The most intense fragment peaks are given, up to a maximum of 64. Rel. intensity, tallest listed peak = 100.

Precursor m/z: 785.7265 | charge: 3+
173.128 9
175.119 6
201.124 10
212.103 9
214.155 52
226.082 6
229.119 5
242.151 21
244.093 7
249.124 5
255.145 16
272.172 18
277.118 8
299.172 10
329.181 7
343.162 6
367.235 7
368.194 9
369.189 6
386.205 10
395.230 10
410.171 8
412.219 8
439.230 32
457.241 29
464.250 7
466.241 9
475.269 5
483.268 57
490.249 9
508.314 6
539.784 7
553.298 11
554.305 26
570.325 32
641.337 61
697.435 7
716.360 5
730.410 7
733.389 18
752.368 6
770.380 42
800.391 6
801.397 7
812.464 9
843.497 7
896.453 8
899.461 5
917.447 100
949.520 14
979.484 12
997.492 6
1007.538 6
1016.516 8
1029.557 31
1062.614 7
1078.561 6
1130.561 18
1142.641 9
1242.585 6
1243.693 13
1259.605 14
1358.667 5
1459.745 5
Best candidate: (cam)-ALGSAIYYTVENVFESAPNPR [0.55] or other [0.45]
Fragment annotation:
173.128  int(TV-CO)
175.119  y1
201.124  int(TV)
212.103  int(PN)
214.155  a2
226.082  int(EN-H2O)
229.119  int(VE)
242.151  b2
244.093  int(EN)
249.124  int(FE-CO)
255.145  y2-NH3
272.172  y2
277.118  int(FE)
299.172  b3
329.181  int(LGSA)
343.162  int(VEN)
368.194  b4-H2O
369.189  y3-NH3
386.205  b4
439.230  b5-H2O
457.241  b5
466.241  y4-NH3
483.268  y4
554.305  y5
570.325  b6
641.337  y6
733.389  b7
752.368  y7-H2O
770.380  y7
896.453  b8
917.447  y8
979.484  b9-H2O
997.492  b9
1016.516  y9
1078.561  b10-H2O
1130.561  y10
1242.585  y11-NH3
1259.605  y11
1358.667  y12

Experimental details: This one is from Sus scrofa domesticus. Sample conditions: material: decellularized heart extracellular matrix hydrogel. Protease: trypsin. The measurements used Q Exactive HF as the mass spectrometer and HCD for fragmentation.